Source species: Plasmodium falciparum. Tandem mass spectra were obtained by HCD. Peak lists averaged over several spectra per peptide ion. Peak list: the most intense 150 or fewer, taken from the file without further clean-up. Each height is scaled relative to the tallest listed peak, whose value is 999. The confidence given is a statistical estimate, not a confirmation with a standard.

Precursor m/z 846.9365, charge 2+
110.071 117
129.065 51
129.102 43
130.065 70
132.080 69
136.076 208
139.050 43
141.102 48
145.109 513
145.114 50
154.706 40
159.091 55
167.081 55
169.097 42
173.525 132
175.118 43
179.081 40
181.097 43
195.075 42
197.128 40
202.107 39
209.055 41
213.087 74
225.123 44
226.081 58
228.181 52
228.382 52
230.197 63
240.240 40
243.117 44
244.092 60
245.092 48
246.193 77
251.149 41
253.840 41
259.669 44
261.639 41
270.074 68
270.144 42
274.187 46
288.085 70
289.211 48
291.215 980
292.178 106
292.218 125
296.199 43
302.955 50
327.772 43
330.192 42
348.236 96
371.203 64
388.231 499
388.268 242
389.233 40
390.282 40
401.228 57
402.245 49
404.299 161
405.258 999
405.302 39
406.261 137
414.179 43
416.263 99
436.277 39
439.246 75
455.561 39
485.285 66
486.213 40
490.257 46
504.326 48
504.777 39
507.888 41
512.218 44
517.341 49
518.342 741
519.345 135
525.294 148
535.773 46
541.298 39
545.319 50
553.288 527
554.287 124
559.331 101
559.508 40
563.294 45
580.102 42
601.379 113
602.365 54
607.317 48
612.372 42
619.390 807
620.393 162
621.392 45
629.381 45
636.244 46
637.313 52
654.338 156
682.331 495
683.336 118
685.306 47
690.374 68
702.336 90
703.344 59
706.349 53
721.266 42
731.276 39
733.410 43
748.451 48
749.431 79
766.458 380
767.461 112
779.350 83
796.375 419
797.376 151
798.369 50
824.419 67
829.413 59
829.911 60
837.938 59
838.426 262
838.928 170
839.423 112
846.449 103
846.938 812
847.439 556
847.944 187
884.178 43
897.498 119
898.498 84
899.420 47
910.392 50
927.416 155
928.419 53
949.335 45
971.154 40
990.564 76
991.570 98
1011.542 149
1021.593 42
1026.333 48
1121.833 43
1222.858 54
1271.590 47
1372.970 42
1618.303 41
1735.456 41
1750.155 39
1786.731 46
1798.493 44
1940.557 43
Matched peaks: intact tag 145.109, int NE-H2O 226.081, int NE 244.092, y1-NH3 274.187, y1 291.215, b1 292.178, y1 13C 292.218, y2-NH3 388.231, y2-NH3 13C 389.233, y2 405.258, y2 13C 406.261, b2 439.246, y3 518.342, y3 13C 519.345, a3 525.294, b3 553.288, b3 13C 554.287, y4-H2O 601.379, y4-NH3 602.365, y4 619.390, y4 13C 620.393, y4 13C2 621.392, a4 654.338, b4 682.331, b4 13C 683.336, y5-H2O 748.451, y5-NH3 749.431, y5 766.458, y5 13C 767.461, b5-NH3 779.350, b5 796.375, b5 13C 797.376, b5 13C2 798.369, prec-H2O^2+ 837.938, prec-NH3^2+ 838.426, prec-NH3^2+ 13C 838.928, prec-NH3^2+ 13C2 839.423, prec^2+ 846.938, prec^2+ 13C 847.439, prec^2+ 13C2 847.944, y6 897.498, y6 13C 898.498, a6 899.420, b6-NH3 910.392, b6 927.416, b6 13C 928.419, y7 1011.542, b9-NH3 1271.590
Top candidate: (itraq4)-FFNENMFTLNK(itraq4) (confidence 99%)
Modifications: an iTRAQ 4-plex tag on the N-terminus and an iTRAQ 4-plex tag on K11 | Monoisotopic mass: 1691.8585 Da | Bonds covered: 10 of 10 | Order not fixed by the main ion series: none